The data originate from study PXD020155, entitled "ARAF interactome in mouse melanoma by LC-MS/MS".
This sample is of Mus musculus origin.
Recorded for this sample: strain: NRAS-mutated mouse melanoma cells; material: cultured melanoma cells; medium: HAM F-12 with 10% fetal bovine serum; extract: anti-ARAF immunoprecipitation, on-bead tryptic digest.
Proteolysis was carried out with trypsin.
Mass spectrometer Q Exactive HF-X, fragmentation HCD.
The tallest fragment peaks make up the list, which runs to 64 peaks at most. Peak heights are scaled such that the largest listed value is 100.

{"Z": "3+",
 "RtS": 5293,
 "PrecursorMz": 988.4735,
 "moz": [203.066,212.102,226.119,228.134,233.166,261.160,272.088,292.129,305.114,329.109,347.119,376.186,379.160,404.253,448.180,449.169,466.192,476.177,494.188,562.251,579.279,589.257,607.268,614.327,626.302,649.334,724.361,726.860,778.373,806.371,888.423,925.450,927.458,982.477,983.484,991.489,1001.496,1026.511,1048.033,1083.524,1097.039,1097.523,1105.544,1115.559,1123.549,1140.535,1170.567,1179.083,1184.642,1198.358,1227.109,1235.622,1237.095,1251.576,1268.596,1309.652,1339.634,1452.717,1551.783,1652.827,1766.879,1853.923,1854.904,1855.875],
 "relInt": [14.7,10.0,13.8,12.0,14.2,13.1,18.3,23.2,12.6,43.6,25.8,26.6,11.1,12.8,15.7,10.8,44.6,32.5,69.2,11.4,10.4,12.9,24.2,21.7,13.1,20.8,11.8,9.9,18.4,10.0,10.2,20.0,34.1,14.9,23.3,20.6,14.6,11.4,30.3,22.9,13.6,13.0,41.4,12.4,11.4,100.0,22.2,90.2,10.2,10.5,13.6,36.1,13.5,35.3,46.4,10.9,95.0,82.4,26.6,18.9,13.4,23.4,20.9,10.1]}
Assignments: y3 = 404.253; y5 = 649.334; y6 = 778.373; y7 = 925.450; y9 = 1083.524; y10 = 1140.535; y11 = 1268.596; y12 = 1339.634; y13 = 1452.717; y13++ = 726.860; y14 = 1551.783; y15 = 1652.827; y16 = 1766.879; y17 = 1853.923; y17++ = 927.458; y18++ = 991.489; y19++ = 1048.033; y20++ = 1105.544; y21++ = 1179.083; y22++ = 1235.622; b2 = 203.066; b4 = 347.119; b5 = 494.188; b6 = 607.268; y10-NH3++ = 562.251; y11-NH3 = 1251.576; y20-NH3++ = 1097.039; y21-NH3++ = 1170.567; y22-NH3++ = 1227.109; b3-H2O = 272.088; b4-H2O = 329.109; b5-H2O = 476.177; b6-H2O = 589.257; a5 = 466.192; a6 = 579.279; prec-H2O+++ = 982.477; internal FI-CO = 233.166; internal FI = 261.160; internal SGF = 292.129; internal IFD = 376.186; internal SSGF = 379.160
Candidate peptides:
* DSSGFIFDLQSNTVLAQGGTFENMKEK [0.99]
Intensity explained: 81% | Backbone bonds with an ion: 20 of 26 | Taxon: Mus musculus | Residues whose order the peaks leave open: D1-S2, S3-G4, G19-T20, N23-M24, K25-K27